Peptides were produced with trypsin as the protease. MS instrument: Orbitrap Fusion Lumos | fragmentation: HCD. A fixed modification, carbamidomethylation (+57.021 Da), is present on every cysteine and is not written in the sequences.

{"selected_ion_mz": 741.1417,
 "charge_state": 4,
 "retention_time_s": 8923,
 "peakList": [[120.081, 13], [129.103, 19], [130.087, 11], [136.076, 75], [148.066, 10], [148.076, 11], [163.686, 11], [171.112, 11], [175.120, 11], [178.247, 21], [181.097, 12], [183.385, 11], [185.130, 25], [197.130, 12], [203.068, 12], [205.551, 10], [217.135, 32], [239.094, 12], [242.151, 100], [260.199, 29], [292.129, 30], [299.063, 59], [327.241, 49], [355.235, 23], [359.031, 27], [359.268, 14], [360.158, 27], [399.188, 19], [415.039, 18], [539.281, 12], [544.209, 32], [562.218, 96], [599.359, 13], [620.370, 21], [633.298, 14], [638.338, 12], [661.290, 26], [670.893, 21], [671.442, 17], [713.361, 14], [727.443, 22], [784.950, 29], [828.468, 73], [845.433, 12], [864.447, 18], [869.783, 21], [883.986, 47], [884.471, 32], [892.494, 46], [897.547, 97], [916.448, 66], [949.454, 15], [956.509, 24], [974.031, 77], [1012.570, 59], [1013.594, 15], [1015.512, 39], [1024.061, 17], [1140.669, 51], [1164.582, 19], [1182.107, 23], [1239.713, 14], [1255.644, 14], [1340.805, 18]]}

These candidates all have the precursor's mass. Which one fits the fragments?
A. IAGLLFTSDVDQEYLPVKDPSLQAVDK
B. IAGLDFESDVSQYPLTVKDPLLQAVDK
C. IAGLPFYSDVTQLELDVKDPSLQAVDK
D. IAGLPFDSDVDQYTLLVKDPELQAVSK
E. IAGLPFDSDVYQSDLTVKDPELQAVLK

Choose E, IAGLPFDSDVYQSDLTVKDPELQAVLK.

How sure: 0.99
Peak annotations:
immonium F 120.08
y1-H2O 129.10
y1-NH3 130.09
immonium Y 136.08
int. GL 171.11
b2 185.13
int. DS 203.07
b3 242.15
y2 260.20
int. YQ 292.13
a4 327.24
b4 355.24
y3 359.27
int. PFD 360.16
int. PFDSD 562.22
b6 599.36
y11++ 620.37
int. PFDSDV 661.29
y12++ 670.89
y6 671.44
y13++ 727.44
y14++ 784.95
y15++ 828.47
y23+++ 869.78
y16-NH3++ 883.99
y16++ 892.49
y8 897.55
b9 916.45
y17++ 974.03
y9 1012.57
b10 1015.51
y10 1140.67
y21++ 1182.11
y22++ 1255.64